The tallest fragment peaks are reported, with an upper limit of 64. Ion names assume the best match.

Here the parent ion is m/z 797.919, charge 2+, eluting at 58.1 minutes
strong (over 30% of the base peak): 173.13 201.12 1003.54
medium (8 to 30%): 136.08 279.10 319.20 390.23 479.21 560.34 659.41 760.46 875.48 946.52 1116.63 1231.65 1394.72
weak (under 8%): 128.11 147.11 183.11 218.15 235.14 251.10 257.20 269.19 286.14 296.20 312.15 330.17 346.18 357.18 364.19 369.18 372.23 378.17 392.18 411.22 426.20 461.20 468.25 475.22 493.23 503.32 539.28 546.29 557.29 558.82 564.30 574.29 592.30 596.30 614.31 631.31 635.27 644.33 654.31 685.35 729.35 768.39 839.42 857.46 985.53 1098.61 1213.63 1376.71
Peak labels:
| m/z | ion |
|---|---|
| 147.11 | y1 |
| 218.15 | y2 |
| 319.20 | y3 |
| 390.23 | y4 |
| 503.32 | y5 |
| 560.34 | y6 |
| 659.41 | y7 |
| 760.46 | y8 |
| 875.48 | y9 |
| 946.52 | y10 |
| 1003.54 | y11 |
| 1116.63 | y12 |
| 558.82 | y12^2 |
| 1231.65 | y13 |
| 1394.72 | y14 |
| 201.12 | b2 |
| 364.19 | b3 |
| 479.21 | b4 |
| 592.30 | b5 |
| 372.23 | y4-H2O |
| 985.53 | y11-H2O |
| 1098.61 | y12-H2O |
| 1376.71 | y14-H2O |
| 183.11 | b2-H2O |
| 346.18 | b3-H2O |
| 461.20 | b4-H2O |
| 574.29 | b5-H2O |
| 631.31 | b6-H2O |
| 173.13 | a2 |
| 564.30 | a5 |
| 251.10 | YD-CO internal |
| 279.10 | YD internal |
| 286.14 | DLG internal |
| 357.18 | DLGA internal |
| 378.17 | VYD internal |
| 392.18 | YDL internal |
| 136.08 | Imm-Y |
Suggested sequence: TVYDLGADTVGIATAK 0.99
Modified residues: none
Elemental formula: C70H115N17O25
Calculated monoisotopic mass: 1593.8250 Da
Share of listed intensity explained: 89%
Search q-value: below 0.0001
From protein: Peptidase A1 domain-containing protein (SMACR_03712, A0A8S8ZYK3)
Protein positions: 380-395
Measured neutral mass: 1593.823 Da
Cleavage: one end was not made by the enzyme

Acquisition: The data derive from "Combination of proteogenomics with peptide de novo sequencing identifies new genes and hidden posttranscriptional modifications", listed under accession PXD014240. The sample derives from Sordaria macrospora. Recorded for this sample: strain: R19027 (wild type); genotype: wild type; genome: PRJNA391581; material: mycelium; time: 7 days; medium: BMM liquid medium; method: trypsin digestion, pH 8. Protein cleavage by trypsin.